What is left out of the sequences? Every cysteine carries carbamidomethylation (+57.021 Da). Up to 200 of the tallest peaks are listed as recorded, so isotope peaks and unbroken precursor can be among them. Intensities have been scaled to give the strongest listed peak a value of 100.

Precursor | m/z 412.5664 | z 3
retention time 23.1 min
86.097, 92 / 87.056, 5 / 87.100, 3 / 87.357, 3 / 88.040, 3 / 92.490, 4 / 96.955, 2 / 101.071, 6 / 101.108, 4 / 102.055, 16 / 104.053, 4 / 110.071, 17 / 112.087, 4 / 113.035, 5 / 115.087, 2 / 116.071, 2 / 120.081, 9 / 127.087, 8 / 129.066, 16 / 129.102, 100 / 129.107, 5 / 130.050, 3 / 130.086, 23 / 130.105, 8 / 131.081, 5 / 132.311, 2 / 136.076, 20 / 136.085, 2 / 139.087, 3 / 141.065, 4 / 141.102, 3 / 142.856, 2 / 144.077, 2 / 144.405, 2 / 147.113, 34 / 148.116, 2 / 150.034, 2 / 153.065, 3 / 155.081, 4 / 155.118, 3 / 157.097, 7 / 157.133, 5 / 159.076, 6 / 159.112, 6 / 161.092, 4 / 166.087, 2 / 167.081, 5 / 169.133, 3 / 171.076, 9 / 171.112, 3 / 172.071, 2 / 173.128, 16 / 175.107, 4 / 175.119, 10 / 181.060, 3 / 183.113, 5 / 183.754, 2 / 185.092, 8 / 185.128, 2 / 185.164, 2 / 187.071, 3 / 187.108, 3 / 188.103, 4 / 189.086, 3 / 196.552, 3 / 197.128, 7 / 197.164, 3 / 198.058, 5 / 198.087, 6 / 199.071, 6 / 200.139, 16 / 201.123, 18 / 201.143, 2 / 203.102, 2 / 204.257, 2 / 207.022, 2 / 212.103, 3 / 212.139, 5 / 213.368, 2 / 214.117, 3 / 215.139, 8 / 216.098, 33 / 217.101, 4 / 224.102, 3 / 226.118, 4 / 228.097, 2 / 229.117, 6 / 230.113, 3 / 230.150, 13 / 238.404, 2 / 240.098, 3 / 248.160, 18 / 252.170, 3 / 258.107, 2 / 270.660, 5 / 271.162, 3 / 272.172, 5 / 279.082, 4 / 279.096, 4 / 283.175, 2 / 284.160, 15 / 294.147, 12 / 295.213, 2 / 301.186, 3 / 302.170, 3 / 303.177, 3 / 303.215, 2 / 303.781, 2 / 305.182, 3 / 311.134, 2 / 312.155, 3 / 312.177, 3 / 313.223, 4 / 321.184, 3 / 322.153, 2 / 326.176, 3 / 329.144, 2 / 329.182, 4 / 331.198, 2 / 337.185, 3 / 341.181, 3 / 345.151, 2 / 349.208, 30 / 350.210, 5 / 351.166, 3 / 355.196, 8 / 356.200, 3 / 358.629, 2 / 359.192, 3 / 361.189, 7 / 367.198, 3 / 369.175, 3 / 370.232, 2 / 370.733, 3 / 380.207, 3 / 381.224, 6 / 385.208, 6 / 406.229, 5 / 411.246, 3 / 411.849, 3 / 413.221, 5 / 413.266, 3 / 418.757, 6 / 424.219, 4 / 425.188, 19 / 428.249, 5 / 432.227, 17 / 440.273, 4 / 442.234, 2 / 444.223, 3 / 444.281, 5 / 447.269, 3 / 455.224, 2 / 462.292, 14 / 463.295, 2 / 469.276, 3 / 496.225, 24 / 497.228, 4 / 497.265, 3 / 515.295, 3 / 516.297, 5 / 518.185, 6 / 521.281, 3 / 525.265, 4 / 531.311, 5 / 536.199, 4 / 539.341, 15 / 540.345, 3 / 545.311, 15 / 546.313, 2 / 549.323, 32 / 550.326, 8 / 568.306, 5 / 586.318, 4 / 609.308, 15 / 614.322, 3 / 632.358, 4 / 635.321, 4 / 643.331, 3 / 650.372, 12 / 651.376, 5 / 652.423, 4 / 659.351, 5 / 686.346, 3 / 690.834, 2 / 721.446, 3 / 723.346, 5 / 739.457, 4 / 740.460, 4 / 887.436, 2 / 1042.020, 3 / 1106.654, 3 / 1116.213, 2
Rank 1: AKLDGTTSLTTK
Reliability: secure, 99%
Precursor error: +0.4 ppm
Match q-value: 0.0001
Source protein: Vitellogenin domain-containing protein (apobb.1, A0A671W882)
Taxon: Sparus aurata
Stretches of unproven order: A1-K2, G5-T6
Fragment matches: imm(L/I) 86.10; imm(L/I)+i 87.10; imm(D) 88.04; imm(K) 101.11; y2-NH3^2 116.07; y1-H2O 129.10; y1-NH3 130.09; y1 147.11; y1+i 148.12; y3^2 175.11; b2-NH3 183.11; b2 200.14; b2+i 201.14; y2-H2O 230.15; y2 248.16; internal TSL-H2O 284.16; b3-H2O 295.21; internal TSL 302.17; b3 313.22; y3-H2O 331.20; y3 349.21; y3+i 350.21; b4 428.25; y4-H2O 444.28; y4 462.29; y4+i 463.30; y5-H2O 531.31; y5 549.32; y5+i 550.33; b6-H2O 568.31; b6 586.32; y6-H2O 632.36; y6 650.37; y6+i 651.38
Apparently also in the isolation window: QEYDESGPSIVHRK (4+, m/z 411.96): b2 258.11; y2 303.22; y3 440.27; b4 536.20; y4 539.34; y5 652.42; y6 739.46

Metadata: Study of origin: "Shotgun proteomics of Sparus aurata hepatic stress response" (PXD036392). Taxon: Sparus aurata. Experimental condition: material: liver; trial: overcrowding; time: 54 days. The peptides come from proteins digested with trypsin. Tandem mass spectra were obtained on Q Exactive.